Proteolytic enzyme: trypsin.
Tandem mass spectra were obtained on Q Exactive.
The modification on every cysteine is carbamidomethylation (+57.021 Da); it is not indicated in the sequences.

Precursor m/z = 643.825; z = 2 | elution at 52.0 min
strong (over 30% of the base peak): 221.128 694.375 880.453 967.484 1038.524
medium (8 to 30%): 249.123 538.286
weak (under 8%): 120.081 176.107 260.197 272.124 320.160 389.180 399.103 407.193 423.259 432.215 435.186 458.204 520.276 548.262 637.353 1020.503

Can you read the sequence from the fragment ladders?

The neutral mass is 1285.635 Da for the 2+ precursor at m/z 643.825.

The y ladder begins at 19.018 (water plus a proton) and is read from the C-terminus:
y2 260.197: +241.179 = maybe K + L/I; order not shown
y3 423.259: +163.062 = Y
y4 538.286: +115.027 = D
y5 637.353: +99.067 = V
y6 694.375: +57.022 = G
y7 880.453: +186.078 = W
y8 967.484: +87.031 = S
y9 1038.524: +71.040 = A
Spacing between the final y ion and MH+: 248.12 = maybe F + T; order not shown

For the b series, read from the N-terminus and start from a proton (1.007):
b2 249.123: +248.116 = maybe F + T; order not shown
b3 320.160: +71.037 = A
b4 407.193: +87.033 = S

Combined: (248.116 Da)ASWGVDY(241.179 Da). These steps give only the mass of each gap.

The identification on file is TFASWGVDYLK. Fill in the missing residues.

248.116 Da is TF, whose residues add up to 248.116.
241.179 Da is LK, whose residues add up to 241.179.
Calculated mass 1285.634 Da; observed 1285.635 Da.

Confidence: 99%
Explained peaks: Imm-F at 120.08 | a2 at 221.13 | b2 at 249.12 | y2 at 260.20 | int. GVD at 272.12 | b3 at 320.16 | b4-H2O at 389.18 | b4 at 407.19 | y3 at 423.26 | y7-NH3^2+ at 432.22 | int. GVDY at 435.19 | int. WGVD at 458.20 | y4-H2O at 520.28 | y4 at 538.29 | y5 at 637.35 | y6 at 694.38 | y7 at 880.45 | y8 at 967.48 | y9 at 1038.52